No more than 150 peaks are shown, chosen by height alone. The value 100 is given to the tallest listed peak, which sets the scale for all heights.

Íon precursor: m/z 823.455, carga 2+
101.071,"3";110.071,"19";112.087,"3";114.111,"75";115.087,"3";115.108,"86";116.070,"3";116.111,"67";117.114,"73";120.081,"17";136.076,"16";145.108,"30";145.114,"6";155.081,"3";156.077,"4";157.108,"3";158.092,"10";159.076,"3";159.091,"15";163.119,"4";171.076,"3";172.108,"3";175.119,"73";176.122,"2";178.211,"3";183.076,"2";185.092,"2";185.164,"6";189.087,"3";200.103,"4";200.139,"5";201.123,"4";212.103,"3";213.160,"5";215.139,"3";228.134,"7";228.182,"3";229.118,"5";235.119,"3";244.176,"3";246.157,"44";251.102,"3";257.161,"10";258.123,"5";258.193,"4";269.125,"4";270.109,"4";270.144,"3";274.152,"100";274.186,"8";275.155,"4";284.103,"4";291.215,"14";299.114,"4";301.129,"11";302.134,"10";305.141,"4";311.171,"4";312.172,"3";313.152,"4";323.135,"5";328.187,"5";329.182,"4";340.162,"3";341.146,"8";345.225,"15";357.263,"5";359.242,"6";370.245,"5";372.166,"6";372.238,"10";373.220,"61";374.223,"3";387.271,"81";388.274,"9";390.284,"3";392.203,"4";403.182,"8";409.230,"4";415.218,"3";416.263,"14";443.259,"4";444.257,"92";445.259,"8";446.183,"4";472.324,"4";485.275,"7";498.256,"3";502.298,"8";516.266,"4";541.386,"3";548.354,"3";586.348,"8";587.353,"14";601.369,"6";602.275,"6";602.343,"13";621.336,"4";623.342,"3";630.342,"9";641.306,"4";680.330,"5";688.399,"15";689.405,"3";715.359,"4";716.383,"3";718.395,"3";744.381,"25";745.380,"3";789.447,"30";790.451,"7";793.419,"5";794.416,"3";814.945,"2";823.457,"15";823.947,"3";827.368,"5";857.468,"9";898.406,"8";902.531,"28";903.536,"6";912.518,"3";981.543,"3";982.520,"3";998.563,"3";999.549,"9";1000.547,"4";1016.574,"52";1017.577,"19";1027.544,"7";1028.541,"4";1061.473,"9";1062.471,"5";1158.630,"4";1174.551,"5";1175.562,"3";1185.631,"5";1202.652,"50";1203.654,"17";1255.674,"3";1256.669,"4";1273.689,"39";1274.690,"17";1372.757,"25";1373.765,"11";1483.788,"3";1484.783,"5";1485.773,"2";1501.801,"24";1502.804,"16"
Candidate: (itraq4)-EVAWNLTSVDLVR (0.99)
Modifications: an iTRAQ 4-plex tag on the N-terminus
Formula: C71[13C]3H120N19[15N]O22
Calculated monoisotopic mass: 1644.8957 Da
Explained intensity: 78%
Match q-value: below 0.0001
Order not fixed by the main ion series: none
Fragment matches: [(112.09, "R-NH3 immonium"), (114.11, "reporter"), (115.11, "reporter"), (116.11, "reporter"), (117.11, "reporter"), (145.11, "whole tag"), (157.11, "y1-H2O"), (158.09, "y1-NH3"), (159.09, "W immonium"), (171.08, "internal-TS-H2O"), (175.12, "y1"), (176.12, "y1 isotope"), (185.16, "internal-LV-CO"), (189.09, "internal-TS"), (200.14, "internal-NL-CO"), (201.12, "internal-DL-CO"), (213.16, "internal-LV"), (215.14, "internal-LT"), (228.13, "internal-NL"), (229.12, "internal-DL"), (246.16, "a1"), (257.16, "y2-NH3"), (258.12, "internal-AW"), (274.15, "b1"), (274.19, "y2"), (275.16, "b1 isotope"), (301.13, "internal-WN"), (302.13, "internal-SVD"), (311.17, "internal-NLT-H2O"), (328.19, "internal-VDL"), (329.18, "internal-NLT"), (345.23, "a2"), (370.25, "y3-NH3"), (372.17, "internal-AWN"), (373.22, "b2"), (374.22, "b2 isotope"), (387.27, "y3"), (388.27, "y3 isotope"), (403.18, "internal-TSVD"), (415.22, "internal-SVDL"), (416.26, "a3"), (443.26, "y8-NH3^2"), (444.26, "b3"), (445.26, "b3 isotope"), (485.28, "y4-NH3"), (502.30, "y4"), (601.37, "y5"), (602.34, "a4"), (630.34, "b4"), (688.40, "y6"), (689.41, "y6 isotope"), (716.38, "a5"), (744.38, "b5"), (745.38, "b5 isotope"), (789.45, "y7"), (790.45, "y7 isotope"), (814.95, "precursor-NH3^2"), (823.46, "precursor^2"), (857.47, "b6"), (902.53, "y8"), (903.54, "y8 isotope"), (998.56, "y9-H2O"), (999.55, "y9-NH3"), (1000.55, "y9-NH3 isotope"), (1016.57, "y9"), (1017.58, "y9 isotope"), (1185.63, "y10-NH3"), (1202.65, "y10"), (1203.65, "y10 isotope"), (1255.67, "y11-H2O"), (1256.67, "y11-NH3"), (1273.69, "y11"), (1274.69, "y11 isotope"), (1372.76, "y12"), (1373.77, "y12 isotope")]

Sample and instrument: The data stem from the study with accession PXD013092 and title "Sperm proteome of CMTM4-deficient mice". Source organism: Mus musculus. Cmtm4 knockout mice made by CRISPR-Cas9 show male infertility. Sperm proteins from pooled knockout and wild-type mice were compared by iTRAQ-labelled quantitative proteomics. Protease: trypsin. The experiment used Q Exactive as its mass spectrometer.